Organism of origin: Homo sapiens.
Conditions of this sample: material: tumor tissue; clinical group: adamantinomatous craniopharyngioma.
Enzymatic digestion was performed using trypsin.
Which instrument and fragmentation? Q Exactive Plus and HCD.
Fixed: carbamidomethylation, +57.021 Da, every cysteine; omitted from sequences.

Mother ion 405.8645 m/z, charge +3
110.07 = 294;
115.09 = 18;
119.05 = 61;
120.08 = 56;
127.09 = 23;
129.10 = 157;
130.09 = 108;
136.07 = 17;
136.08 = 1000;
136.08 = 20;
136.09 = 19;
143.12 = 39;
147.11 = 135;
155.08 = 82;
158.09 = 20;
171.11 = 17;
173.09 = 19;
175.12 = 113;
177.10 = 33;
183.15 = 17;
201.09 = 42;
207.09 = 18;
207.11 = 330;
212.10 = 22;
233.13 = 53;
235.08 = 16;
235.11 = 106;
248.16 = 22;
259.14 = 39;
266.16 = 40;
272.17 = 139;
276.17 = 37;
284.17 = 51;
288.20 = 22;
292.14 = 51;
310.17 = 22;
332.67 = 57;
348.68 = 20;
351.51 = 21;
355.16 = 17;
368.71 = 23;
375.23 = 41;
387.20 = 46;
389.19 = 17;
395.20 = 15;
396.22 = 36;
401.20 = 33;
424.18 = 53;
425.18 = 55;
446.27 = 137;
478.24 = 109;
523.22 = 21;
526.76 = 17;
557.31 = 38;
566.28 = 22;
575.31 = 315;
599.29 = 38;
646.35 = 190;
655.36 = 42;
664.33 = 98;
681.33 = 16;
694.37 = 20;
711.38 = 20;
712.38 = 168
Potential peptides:
#1 YPPGHPQEYK (0.99)
Modified residues: none
Elemental formula: C57H78N14O16
Calculated mass: 1214.5720 Da
Error: -0.3 ppm
Backbone bonds with an ion: 7 of 9
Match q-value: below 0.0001
From protein: Anoctamin-6 (ANO6, Q4KMQ2)
Protein's organism: Homo sapiens
Explained peaks:
110.07 = 294 imm H;
115.09 = 18 n/a;
119.05 = 61 n/a;
120.08 = 56 n/a;
127.09 = 23 n/a;
129.10 = 157 y1-H2O;
130.09 = 108 y1-NH3;
136.07 = 17 n/a;
136.08 = 1000 imm Y;
136.08 = 20 n/a;
136.09 = 19 n/a;
143.12 = 39 n/a;
147.11 = 135 y1;
155.08 = 82 n/a;
158.09 = 20 n/a;
171.11 = 17 n/a;
173.09 = 19 n/a;
175.12 = 113 n/a;
177.10 = 33 n/a;
183.15 = 17 n/a;
201.09 = 42 n/a;
207.09 = 18 n/a;
207.11 = 330 n/a;
212.10 = 22 n/a;
233.13 = 53 a2;
235.08 = 16 n/a;
235.11 = 106 n/a;
248.16 = 22 n/a;
259.14 = 39 n/a;
266.16 = 40 n/a;
272.17 = 139 n/a;
276.17 = 37 n/a;
284.17 = 51 n/a;
288.20 = 22 n/a;
292.14 = 51 int. PGH;
310.17 = 22 y2;
332.67 = 57 y5^2;
348.68 = 20 n/a;
351.51 = 21 y9^3;
355.16 = 17 int. PQE;
368.71 = 23 n/a;
375.23 = 41 n/a;
387.20 = 46 n/a;
389.19 = 17 b7^2;
395.20 = 15 n/a;
396.22 = 36 n/a;
401.20 = 33 y6^2;
424.18 = 53 n/a;
425.18 = 55 n/a;
446.27 = 137 n/a;
478.24 = 109 y8^2;
523.22 = 21 n/a;
526.76 = 17 y9^2;
557.31 = 38 n/a;
566.28 = 22 n/a;
575.31 = 315 n/a;
599.29 = 38 n/a;
646.35 = 190 n/a;
655.36 = 42 n/a;
664.33 = 98 y5;
681.33 = 16 n/a;
694.37 = 20 n/a;
711.38 = 20 n/a;
712.38 = 168 n/a